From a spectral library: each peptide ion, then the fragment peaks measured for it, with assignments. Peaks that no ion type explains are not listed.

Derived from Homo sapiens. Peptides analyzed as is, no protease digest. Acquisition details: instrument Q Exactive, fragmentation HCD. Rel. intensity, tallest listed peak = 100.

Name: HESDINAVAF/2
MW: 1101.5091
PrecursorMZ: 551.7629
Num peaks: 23
84.045 8 imm(E-H2O)
86.097 100 imm(L/I)
87.056 6 imm(N)
102.055 8 imm(E)
110.072 10 imm(H)
120.081 27 imm(F)
166.086 32 y1
171.113 4 internal-AV
201.124 9 internal-DI-CO
217.082 5 internal-ES
229.119 6 internal-DI
237.123 26 y2
242.150 4 internal-AVA
267.109 4 b2
348.651 11 b6++
384.169 20 b7++
469.166 5 b4
582.252 7 b5
696.294 23 b6
767.331 50 b7
838.405 4 a8
866.400 15 b8
937.437 4 b9
Assignment confidence: 0.99

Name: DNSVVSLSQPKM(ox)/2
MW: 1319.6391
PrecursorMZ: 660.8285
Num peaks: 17
166.053 29 y1
226.155 24 internal-PK
230.077 33 b2
299.099 71 b3-H2O
317.109 35 b3
391.201 100 y3
398.167 56 b4-H2O
416.177 24 b4
502.237 9 y4-NH3
606.292 31 y5
719.376 15 y6
742.410 13 y7-CH4SO
806.407 69 y7
841.484 20 y8-CH4SO
905.477 84 y8
1004.546 13 y9
1091.580 13 y10
Assignment confidence: 0.99

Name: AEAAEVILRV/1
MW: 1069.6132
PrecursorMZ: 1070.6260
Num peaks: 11
86.097 45 imm(L/I)
272.127 5 b3
472.208 16 b5
543.281 6 a6
571.272 40 b6
599.424 70 y5
684.358 28 b7
797.439 16 b8
870.538 100 y8
936.516 7 b9-NH3
953.549 34 b9
Assignment confidence: 0.99

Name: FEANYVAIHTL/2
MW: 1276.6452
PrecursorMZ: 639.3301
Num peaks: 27
102.055 15 imm(E)
110.072 22 imm(H)
120.081 100 imm(F)
132.102 35 y1
136.076 29 imm(Y)
173.092 9 internal-EA-CO
186.089 12 internal-AN
201.089 10 internal-EA
215.140 10 y2-H2O
233.149 7 y2
239.114 7 internal-HT
249.123 69 a2
251.150 6 internal-IH
277.119 61 b2
322.187 7 internal-AIH
348.154 12 b3
352.199 16 y3-H2O
370.209 33 y3
483.296 9 y4
536.322 7 y5-H2O
554.330 29 y5
635.390 7 y6-H2O
653.400 22 y6
816.463 11 y7
930.506 10 y8
983.533 9 y9-H2O
1001.543 27 y9
Assignment confidence: 0.99

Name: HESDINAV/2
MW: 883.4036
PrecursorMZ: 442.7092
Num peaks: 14
72.082 59 imm(V)
84.045 15 imm(E-H2O)
86.097 100 imm(L/I)
87.056 10 imm(N)
102.055 21 imm(E)
110.072 20 imm(H)
118.087 16 y1
171.113 5 y2-H2O
189.124 10 y2
267.109 7 b2
469.167 18 b4
582.250 11 b5
696.296 18 b6
767.333 5 b7
Assignment confidence: 0.95